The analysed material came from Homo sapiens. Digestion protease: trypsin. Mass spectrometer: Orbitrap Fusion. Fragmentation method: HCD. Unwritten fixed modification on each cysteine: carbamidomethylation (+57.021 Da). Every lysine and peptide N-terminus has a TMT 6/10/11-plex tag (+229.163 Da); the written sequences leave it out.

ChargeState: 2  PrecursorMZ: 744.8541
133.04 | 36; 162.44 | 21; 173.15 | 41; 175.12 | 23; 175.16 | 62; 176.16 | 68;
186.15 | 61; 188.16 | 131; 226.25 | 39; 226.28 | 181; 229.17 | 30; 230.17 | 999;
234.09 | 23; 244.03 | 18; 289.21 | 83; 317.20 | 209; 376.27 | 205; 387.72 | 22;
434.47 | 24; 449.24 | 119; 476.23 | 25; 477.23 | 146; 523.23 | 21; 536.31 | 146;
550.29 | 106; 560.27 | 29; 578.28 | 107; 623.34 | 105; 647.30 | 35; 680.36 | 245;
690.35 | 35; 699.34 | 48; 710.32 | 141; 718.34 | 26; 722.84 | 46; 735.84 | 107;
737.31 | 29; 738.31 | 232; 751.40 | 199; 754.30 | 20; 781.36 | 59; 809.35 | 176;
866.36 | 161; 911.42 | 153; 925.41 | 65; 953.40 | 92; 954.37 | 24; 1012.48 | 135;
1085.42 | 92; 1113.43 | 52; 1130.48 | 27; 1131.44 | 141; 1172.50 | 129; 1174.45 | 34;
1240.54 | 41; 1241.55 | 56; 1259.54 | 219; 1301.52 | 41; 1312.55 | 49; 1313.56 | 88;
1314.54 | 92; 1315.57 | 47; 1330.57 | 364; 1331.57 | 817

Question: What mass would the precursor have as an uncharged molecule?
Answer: The expression (m/z − 1.00728) × 2 evaluates to 1487.694 Da.

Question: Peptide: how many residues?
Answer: The peptide is 9 residues long.

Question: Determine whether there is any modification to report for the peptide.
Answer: Modifications to report: none.

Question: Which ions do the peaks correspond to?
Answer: y1 (376.27), y2 (536.31), y3 (623.34), y4 (680.36), y5 (751.40), y6 (911.42), y7 (1012.48), y8 (1172.50), b1 (317.20), b2 (477.23), b3 (578.28), b4 (738.31), b5 (809.35), b6 (866.36), b7 (953.40), b8 (1113.43), b3-H2O (560.27), a1 (289.21), a2 (449.24), a3 (550.29), a4 (710.32), a5 (781.36), a7 (925.41), precursor-H2O++ (735.84), imm. C(cam) (133.04), intact tag (230.17)

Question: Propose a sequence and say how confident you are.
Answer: SCTCAGSCK [confident]

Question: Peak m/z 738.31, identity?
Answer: The signal at m/z 738.31 corresponds to b4, namely the first 4 residues (SCTC), charge 1+.

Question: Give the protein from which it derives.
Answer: Metallothionein-2 (MT2A, P02795), residues 12 to 20 (other genes whose proteins hold it: 2).

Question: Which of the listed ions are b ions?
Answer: b1, b2, b3, b4, b5, b6, b7 and b8.